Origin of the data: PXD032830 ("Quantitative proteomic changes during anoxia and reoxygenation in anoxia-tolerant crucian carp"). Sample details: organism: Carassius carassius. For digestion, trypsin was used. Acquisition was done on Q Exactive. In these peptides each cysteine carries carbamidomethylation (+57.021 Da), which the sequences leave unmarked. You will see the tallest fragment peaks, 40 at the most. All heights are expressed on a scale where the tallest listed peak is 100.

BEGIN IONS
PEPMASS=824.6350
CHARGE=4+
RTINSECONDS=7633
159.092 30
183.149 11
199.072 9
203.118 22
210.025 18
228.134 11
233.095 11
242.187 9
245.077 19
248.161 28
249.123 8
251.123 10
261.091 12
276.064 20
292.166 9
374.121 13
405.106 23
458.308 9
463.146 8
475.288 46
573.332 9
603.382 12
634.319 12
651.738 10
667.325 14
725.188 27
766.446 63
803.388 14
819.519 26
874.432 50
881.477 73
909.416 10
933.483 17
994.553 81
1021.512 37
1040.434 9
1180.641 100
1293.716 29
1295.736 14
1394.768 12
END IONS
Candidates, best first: {"IKVTMDDAFMESCDEETLWLDYKNITK": "confident"}
Mods: only the fixed ones | Chemical formula: C144H223N33O49S3 | Bonds covered: 14 of 26 | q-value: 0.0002 | Observed mass: 3294.511 Da | Residues the ladder does not order: I1-K2, V3-M5, M10-E16, N24-I25, T26-K27
Explained peaks: immonium W at 159.092, internal-NI at 228.134, internal-TM at 233.095, b2+ at 242.187, internal-DE at 245.077, y2+ at 248.161, internal-ME at 261.091, internal-CD at 276.064, internal-YK at 292.166, internal-DEE at 374.121, internal-CDE at 405.106, internal-TMDD at 463.146, y4+ at 475.288, b5+ at 573.332, y5+ at 603.382, y6+ at 766.446, b7+ at 803.388, b8+ at 874.432, y7+ at 881.477, y8+ at 994.553, b9+ at 1021.512, y9+ at 1180.641, y10+ at 1293.716, y11+ at 1394.768